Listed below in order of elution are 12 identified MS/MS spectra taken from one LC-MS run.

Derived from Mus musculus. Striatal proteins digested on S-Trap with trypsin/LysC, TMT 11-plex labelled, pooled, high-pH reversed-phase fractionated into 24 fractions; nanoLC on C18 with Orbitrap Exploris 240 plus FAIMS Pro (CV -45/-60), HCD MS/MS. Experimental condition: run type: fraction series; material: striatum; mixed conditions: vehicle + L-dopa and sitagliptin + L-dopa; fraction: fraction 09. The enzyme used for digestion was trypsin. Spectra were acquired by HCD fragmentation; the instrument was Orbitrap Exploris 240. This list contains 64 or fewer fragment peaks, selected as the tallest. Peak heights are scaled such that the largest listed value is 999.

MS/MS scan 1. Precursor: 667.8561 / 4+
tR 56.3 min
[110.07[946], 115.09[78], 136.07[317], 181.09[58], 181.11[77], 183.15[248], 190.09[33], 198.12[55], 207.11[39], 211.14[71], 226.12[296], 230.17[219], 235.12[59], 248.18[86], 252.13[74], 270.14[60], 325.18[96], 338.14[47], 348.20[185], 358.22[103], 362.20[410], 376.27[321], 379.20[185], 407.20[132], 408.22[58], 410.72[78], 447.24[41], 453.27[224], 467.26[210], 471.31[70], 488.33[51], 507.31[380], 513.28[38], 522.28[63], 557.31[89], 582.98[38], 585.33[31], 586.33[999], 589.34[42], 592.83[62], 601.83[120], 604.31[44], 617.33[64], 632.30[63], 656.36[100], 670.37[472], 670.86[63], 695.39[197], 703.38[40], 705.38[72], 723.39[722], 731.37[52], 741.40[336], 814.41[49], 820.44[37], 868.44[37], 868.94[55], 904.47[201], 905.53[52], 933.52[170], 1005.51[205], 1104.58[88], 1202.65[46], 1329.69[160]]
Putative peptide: [TMT6plex]-QLDHPLPTAHPQVTYAYMK[TMT6plex] (confidence 99%)
Identified fragments:
mz,ion
586.33,b3
110.07,immonium H
723.39,b4
670.37,y3
362.20,b4²⁺
507.31,y2
741.40,y4
376.27,y1
136.07,immonium Y
226.12,int PQ
183.15,int PL-CO
230.17,intact tag
467.26,b6²⁺
1005.51,y6
904.47,y5
695.39,a4
348.20,int HPL
933.52,b6
1329.69,y9
407.20,int PTAH
601.83,b9²⁺
358.22,b1
325.18,int PQV
557.31,b8-H2O²⁺
1104.58,y7
410.72,b5²⁺
252.13,int PTA-H2O
705.38,b4-H2O
211.14,int PL
471.31,b2
617.33,int PLPTAH
522.28,b12³⁺
632.30,int PTAHPQ
592.83,b9-H2O²⁺
270.14,int PTA
235.12,int HP
868.94,y13²⁺ iso1
198.12,int PQ-CO
905.53,a6
1202.65,b9
447.24,b10³⁺
868.44,y13²⁺
820.44,b5

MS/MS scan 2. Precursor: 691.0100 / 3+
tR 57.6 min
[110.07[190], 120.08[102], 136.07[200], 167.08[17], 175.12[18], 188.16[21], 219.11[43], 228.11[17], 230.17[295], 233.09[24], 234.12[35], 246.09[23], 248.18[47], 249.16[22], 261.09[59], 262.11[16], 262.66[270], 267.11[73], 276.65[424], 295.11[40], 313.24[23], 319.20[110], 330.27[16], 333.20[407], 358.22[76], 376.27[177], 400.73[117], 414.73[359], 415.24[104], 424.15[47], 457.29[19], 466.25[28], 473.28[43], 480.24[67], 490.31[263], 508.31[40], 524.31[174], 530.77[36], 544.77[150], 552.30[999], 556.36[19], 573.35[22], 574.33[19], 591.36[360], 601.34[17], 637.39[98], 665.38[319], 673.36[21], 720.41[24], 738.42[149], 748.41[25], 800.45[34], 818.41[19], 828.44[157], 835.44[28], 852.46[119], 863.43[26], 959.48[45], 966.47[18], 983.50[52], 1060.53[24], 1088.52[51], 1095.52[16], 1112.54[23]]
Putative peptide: [TMT6plex]-QGHIYMEMNFTNK[TMT6plex] (confidence 99%)
Identified fragments:
mz,ion
552.30,b3
276.65,b3²⁺
333.20,b4²⁺
591.36,y3
414.73,b5²⁺
665.38,b4
230.17,intact tag
490.31,y2
136.07,immonium Y
110.07,immonium H
376.27,y1
524.31,a3
828.44,b5
544.77,b7²⁺
738.42,y4
852.46,y5
415.24,b2
120.08,immonium F
637.39,a4
358.22,b1
267.11,int YM-CO
480.24,b6²⁺
261.09,int ME
983.50,y6
1088.52,b7
424.15,int YME
959.48,b6
473.28,y2-NH3
295.11,int YM
234.12,int NF-CO
800.45,a5
835.44,y5-NH3
720.41,y4-H2O
1060.53,a7
233.09,int ME-CO
246.09,int MN
1112.54,y7
573.35,y3-H2O
574.33,y3-NH3
966.47,y6-NH3
262.11,int NF
1095.52,y7-NH3

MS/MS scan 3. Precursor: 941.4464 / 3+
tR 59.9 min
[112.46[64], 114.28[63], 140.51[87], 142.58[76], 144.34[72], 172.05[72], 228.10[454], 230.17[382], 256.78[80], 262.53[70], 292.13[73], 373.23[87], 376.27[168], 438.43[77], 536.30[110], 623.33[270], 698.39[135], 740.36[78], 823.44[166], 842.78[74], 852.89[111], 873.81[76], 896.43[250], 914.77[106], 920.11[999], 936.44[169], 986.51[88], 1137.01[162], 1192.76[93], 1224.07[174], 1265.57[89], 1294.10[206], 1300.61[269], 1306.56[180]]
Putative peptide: [TMT6plex]-M[Oxidation]NLSAIQDREIC[Carbamidomethyl]C[Carbamidomethyl]YSISC[Carbamidomethyl]K[TMT6plex] (confidence 90%)
Identified fragments:
mz,ion
920.11,p-CH4SO³⁺
230.17,intact tag
623.33,y3
1306.56,y8
376.27,y1
823.44,y5
698.39,b5-CH4SO
852.89,y11²⁺
536.30,y2
986.51,y6

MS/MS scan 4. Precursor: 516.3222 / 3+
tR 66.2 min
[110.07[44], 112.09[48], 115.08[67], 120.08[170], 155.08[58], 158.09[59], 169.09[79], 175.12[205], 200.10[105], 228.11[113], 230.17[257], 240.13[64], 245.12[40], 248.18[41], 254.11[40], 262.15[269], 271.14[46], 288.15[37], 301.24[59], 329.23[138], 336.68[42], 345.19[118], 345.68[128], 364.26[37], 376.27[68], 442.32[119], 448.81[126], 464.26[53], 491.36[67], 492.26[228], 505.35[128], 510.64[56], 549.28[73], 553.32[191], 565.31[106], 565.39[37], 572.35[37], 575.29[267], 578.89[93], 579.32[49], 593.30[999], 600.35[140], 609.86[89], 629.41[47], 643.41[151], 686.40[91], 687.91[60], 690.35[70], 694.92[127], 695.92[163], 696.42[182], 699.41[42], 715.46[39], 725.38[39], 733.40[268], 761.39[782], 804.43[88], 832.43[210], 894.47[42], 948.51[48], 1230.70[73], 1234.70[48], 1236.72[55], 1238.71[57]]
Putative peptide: [TMT6plex]-VLPK[TMT6plex]LFESR (confidence 99%)
Identified fragments:
mz,ion
262.15,y2
230.17,intact tag
175.12,y1
553.32,y7²⁺
120.08,immonium F
643.41,b7²⁺
329.23,b1
505.35,b5²⁺
448.81,b4²⁺
442.32,b2
578.89,b6²⁺
609.86,y8²⁺
158.09,y1-NH3
301.24,a1
510.64,p-NH3³⁺
112.09,immonium R-NH3
245.12,y2-NH3
715.46,int PK[TMT6plex]LF
Apparently also in the isolation window: [TMT6plex]-IQEVAAQSGFIR, 3+, precursor 516.62. Ions: y5 579.32, b3 600.35, b4 699.41, y9 948.51

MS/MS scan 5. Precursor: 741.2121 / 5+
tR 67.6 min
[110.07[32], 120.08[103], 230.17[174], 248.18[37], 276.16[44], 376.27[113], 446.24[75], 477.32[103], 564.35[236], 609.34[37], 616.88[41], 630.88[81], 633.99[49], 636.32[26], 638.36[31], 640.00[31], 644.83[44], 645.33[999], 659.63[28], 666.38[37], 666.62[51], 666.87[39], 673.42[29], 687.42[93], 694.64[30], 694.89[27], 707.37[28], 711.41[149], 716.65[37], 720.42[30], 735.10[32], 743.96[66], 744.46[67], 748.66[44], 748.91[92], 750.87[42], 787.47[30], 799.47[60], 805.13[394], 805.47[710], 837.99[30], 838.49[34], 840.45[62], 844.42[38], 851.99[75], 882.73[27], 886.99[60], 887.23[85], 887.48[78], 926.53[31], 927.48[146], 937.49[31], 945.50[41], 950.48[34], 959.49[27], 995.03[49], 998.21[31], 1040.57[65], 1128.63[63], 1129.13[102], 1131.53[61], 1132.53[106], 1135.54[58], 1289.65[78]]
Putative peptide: [TMT6plex]-TDQENK[TMT6plex]DPNPRLEK[TMT6plex]PVLLSEFSTK[TMT6plex] (confidence 90%)
Identified fragments:
mz,ion
645.33,b7²⁺
805.47,y17³⁺ iso1
805.13,y17³⁺
564.35,y3
230.17,intact tag
711.41,y4
927.48,y6
376.27,y1
477.32,y2
120.08,immonium F
1289.65,b7
446.24,b2
1040.57,y7
840.45,y5
750.87,b9²⁺
666.87,y10-NH3²⁺
666.38,y10-H2O²⁺
707.37,int PNPRLE
636.32,b7-H2O²⁺

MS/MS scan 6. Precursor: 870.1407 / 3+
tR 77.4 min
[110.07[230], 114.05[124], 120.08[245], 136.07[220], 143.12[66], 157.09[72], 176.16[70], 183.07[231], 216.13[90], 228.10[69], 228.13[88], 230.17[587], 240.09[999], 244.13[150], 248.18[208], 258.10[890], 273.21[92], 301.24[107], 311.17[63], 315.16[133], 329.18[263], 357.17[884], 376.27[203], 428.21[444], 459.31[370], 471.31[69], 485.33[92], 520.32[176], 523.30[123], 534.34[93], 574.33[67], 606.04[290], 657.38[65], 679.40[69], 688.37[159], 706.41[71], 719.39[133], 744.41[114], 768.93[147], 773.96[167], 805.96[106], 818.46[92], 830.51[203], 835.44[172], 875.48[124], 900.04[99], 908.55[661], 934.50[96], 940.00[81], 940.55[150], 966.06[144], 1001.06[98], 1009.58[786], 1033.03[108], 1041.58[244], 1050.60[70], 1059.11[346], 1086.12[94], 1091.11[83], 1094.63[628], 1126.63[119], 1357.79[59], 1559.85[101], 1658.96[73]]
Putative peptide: [Acetyl]-ASGVAVSDGVIK[TMT6plex]VFNDM[Oxidation]K[TMT6plex]VR (confidence 90%)
Identified fragments:
mz,ion
240.09,b3-H2O
258.10,b3
357.17,b4
1009.58,y14-CH4SO²⁺
908.55,y12-CH4SO²⁺
1094.63,y16-CH4SO²⁺
230.17,intact tag
428.21,b5
1059.11,y15-CH4SO²⁺
329.18,a4
120.08,immonium F
1041.58,y14²⁺
183.07,b2-H2O
773.96,y9-CH4SO²⁺
940.55,y12²⁺
244.13,int SGV
315.16,int SGVA
875.48,y5-H2O
114.05,b1
1126.63,y16²⁺
805.96,y9²⁺
228.13,int GVA
1091.11,y15²⁺

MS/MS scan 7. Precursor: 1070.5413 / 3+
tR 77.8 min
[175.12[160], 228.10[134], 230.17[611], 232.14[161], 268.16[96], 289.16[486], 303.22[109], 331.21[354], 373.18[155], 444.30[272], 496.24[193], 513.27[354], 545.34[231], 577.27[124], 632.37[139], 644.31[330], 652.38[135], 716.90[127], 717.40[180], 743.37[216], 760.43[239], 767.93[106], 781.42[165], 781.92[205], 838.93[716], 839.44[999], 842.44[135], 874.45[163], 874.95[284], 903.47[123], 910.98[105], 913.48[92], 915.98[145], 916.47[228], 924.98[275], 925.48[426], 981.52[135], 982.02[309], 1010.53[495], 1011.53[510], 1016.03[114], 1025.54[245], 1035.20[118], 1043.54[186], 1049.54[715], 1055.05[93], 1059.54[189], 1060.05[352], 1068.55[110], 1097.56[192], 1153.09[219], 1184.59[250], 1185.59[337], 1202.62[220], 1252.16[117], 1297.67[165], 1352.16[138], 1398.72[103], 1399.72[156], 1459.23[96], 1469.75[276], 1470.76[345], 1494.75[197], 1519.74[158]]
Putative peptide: [TMT6plex]-TITSQWK[TMT6plex]EEDATLSSPAVVMPTM[Oxidation]GR (confidence 95%) / [TMT6plex]-TITSQWK[TMT6plex]EEDATLSSPAVVM[Oxidation]PTMGR (confidence 5%)
The doubt is over which residue is modified.
Identified fragments under the best match:
mz,ion
839.44,b10²⁺ iso1
838.93,b10²⁺
230.17,intact tag
1011.53,y10-CH4SO iso1
1010.53,y10-CH4SO
925.48,b12²⁺ iso1
331.21,b1
513.27,y5-CH4SO
1060.05,b15-NH3²⁺
1470.76,y15-CH4SO iso1
1185.59,y12-CH4SO iso1
644.31,y6-CH4SO
982.02,b13²⁺ iso1
874.95,b11²⁺ iso1
1469.75,y15-CH4SO
924.98,b12²⁺
444.30,b2
1184.59,y12-CH4SO
760.43,b5
545.34,b3
916.47,b12-H2O²⁺ iso1
743.37,y7-CH4SO
781.92,b9²⁺ iso1
1097.56,y11-CH4SO
1059.54,b15-H2O²⁺
717.40,b8²⁺ iso1
1297.67,y13-CH4SO
781.42,b9²⁺
874.45,b11²⁺
232.14,y2
175.12,y1
1399.72,y14-CH4SO iso1
915.98,b12-H2O²⁺
632.37,b4
842.44,y8-CH4SO
652.38,b7²⁺
981.52,b13²⁺
716.90,b8²⁺
577.27,y5
1016.03,b14-H2O²⁺
1068.55,b15²⁺
303.22,a1
1398.72,y14-CH4SO
268.16,int PAV
913.48,y9-CH4SO

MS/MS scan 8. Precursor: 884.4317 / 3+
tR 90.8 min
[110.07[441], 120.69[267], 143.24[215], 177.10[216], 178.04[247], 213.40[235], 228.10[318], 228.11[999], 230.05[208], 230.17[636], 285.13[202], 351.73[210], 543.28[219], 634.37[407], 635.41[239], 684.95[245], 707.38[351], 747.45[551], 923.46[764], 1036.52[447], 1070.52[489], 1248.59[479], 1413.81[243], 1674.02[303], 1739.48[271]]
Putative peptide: [TMT6plex]-VTGFLC[Carbamidomethyl]EPDPVHFSEAMEK[TMT6plex] (confidence 90%)
Identified fragments:
mz,ion
923.46,y6
230.17,intact tag
747.45,b5
1070.52,y7
1248.59,b9
1036.52,b7
110.07,immonium H
634.37,b4
707.38,y4

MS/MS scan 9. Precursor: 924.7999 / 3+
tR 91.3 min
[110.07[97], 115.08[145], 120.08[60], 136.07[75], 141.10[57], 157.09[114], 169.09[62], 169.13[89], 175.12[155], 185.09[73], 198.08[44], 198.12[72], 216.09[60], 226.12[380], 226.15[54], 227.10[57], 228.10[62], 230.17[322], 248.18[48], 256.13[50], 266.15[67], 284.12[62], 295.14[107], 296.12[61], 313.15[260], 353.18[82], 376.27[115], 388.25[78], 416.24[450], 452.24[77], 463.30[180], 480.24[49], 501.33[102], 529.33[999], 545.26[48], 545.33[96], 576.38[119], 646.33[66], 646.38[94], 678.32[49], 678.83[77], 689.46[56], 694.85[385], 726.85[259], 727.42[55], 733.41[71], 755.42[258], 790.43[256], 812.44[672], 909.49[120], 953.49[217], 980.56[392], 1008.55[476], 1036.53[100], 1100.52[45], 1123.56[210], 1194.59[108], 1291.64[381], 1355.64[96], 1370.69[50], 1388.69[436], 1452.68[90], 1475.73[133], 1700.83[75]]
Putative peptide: [TMT6plex]-WLPEGPVPQSPPASM[Oxidation]YGSTGSLIR (confidence 99%)
Identified fragments:
mz,ion
529.33,b2
812.44,b5
1008.55,b7
416.24,b1
1388.69,y14-CH4SO
980.56,a7
694.85,y14-CH4SO²⁺
1291.64,y13-CH4SO
226.12,int PQ
230.17,intact tag
313.15,int PQS
726.85,y14²⁺
755.42,b4
790.43,y8
953.49,y9
1123.56,y11-CH4SO
175.12,y1
1475.73,y15-CH4SO
909.49,b6
157.09,int SP-CO
1194.59,y12-CH4SO
295.14,int PQS-H2O
501.33,a2
1036.53,y10-CH4SO
545.33,y5
1355.64,y13
646.38,y6
1452.68,y14
353.18,int SPPA
388.25,a1
678.83,y13²⁺ iso1
1700.83,y17-CH4SO
136.07,immonium Y
185.09,int SP
198.12,int PQ-CO
733.41,y7
266.15,int PPA
646.33,y13-CH4SO²⁺
284.12,int PEG
169.09,int PA
216.09,int QS
141.10,int PA-CO
227.10,int PE
727.42,a4
256.13,int PAS
480.24,int PEGPV
678.32,y13²⁺
1100.52,y10
198.08,int QS-H2O

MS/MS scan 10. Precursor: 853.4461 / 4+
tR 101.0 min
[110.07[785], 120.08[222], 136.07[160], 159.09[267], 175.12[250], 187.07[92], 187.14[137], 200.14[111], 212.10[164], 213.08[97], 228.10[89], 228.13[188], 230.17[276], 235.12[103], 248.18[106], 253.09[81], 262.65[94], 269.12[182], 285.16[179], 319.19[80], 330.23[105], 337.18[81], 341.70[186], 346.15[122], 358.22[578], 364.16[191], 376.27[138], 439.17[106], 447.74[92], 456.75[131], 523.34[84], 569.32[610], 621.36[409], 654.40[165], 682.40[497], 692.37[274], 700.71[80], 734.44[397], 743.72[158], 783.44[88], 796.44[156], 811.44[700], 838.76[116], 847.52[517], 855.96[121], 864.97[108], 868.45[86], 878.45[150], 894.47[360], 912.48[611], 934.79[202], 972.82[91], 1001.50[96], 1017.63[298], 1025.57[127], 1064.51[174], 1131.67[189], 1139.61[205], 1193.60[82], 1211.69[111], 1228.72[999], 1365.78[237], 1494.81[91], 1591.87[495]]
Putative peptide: [TMT6plex]-QPNLETINLEWDHPEHPNGILIGYILR (confidence 99%)
Identified fragments:
mz,ion
1228.72,y11
110.07,immonium H
811.44,b5
912.48,b6
569.32,b3
358.22,b1
847.52,y7
682.40,b4
1591.87,y14
621.36,y5
734.44,y6
894.47,b6-H2O
1017.63,y9
230.17,intact tag
159.09,immonium W
175.12,y1
1365.78,y12
1139.61,b8
364.16,int HPE
1131.67,y10
228.13,int NL
269.12,int PNG
654.40,a4
212.10,int PN
136.07,immonium Y
796.44,y14²⁺
1025.57,b7
346.15,int HPE-H2O
855.96,y15-H2O²⁺
1211.69,y11-NH3
200.14,int NL-CO
864.97,y15²⁺
439.17,int WDH
330.23,a1
235.12,int HP
1494.81,y13
783.44,a5
1193.60,y20²⁺
253.09,int DH

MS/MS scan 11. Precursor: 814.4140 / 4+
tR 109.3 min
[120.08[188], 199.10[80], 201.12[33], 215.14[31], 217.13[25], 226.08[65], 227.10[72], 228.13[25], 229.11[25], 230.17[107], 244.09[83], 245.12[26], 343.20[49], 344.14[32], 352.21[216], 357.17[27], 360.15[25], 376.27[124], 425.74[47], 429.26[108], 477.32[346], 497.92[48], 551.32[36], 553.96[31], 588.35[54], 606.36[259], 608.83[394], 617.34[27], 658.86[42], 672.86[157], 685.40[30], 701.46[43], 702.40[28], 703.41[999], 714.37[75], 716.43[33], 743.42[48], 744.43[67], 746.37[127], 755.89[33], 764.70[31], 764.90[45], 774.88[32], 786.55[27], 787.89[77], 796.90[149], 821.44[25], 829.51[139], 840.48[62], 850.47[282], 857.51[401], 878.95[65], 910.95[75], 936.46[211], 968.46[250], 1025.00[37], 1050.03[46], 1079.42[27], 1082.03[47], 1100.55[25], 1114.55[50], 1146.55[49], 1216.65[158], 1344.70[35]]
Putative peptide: [TMT6plex]-MRNIIPFDQM[Oxidation]TIDDLNEIFPETK[TMT6plex] (confidence 99%)
Identified fragments:
mz,ion
703.41,y4
857.51,b5
608.83,b8²⁺
477.32,y2
850.47,y5
606.36,y3
968.46,b14²⁺
352.21,y4²⁺
120.08,immonium F
1216.65,b8
672.86,b9²⁺
796.90,b11²⁺
829.51,a5
746.37,b10²⁺
376.27,y1
429.26,b5²⁺
230.17,intact tag
244.09,int DQ
199.10,int PE-CO
787.89,b11-H2O²⁺
910.95,b13²⁺
227.10,int PE
744.43,b4
840.48,b5-NH3
588.35,y3-H2O
343.20,y4-H2O²⁺
1146.55,b17²⁺
425.74,y5²⁺
1082.03,b16²⁺
1025.00,b15²⁺
551.32,b7²⁺
1344.70,b9
201.12,int ID-CO
716.43,a4
344.14,int IDD
215.14,int TI
685.40,y4-H2O
357.17,int LNE
245.12,int PF
228.13,int NI
217.13,int PF-CO
360.15,int PFD
229.11,int ID

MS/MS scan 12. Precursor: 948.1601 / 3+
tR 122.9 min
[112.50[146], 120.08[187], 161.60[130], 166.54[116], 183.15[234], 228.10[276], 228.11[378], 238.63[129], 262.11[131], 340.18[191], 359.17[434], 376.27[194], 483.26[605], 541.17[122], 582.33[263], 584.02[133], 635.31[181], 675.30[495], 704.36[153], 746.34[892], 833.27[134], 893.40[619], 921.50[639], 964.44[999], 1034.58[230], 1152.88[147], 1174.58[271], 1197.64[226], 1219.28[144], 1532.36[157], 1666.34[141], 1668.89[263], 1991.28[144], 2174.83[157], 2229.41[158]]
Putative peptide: [TMT6plex]-DSGGEAFAPIPFGGIYLPLEVPPNR (confidence 90%)
Identified fragments:
mz,ion
964.44,b8
746.34,b6
921.50,y8
893.40,b7
483.26,y4
675.30,b5
359.17,int PFGG
1174.58,b10
1668.89,y15
582.33,y5
1034.58,y9
1197.64,y10
340.18,int PLE
120.08,immonium F
635.31,int PFGGIY
262.11,int FGG